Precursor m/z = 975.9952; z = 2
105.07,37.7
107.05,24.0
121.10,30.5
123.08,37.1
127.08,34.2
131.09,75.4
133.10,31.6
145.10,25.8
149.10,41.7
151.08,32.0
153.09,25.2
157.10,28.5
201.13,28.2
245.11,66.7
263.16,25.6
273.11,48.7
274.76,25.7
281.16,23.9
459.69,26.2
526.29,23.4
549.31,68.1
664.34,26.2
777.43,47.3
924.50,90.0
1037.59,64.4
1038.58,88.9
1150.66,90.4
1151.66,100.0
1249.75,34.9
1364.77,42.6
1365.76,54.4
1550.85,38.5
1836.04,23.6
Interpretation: unidentified
Measured neutral mass: 1949.976 Da

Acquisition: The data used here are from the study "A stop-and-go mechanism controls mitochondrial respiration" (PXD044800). Sample: Saccharomyces cerevisiae. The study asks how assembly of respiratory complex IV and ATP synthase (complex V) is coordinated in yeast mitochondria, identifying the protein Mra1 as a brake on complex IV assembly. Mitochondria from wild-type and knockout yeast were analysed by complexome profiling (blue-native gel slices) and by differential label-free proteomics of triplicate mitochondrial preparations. The peptides come from proteins digested with trypsin. Note that the instrument was Orbitrap Exploris 480.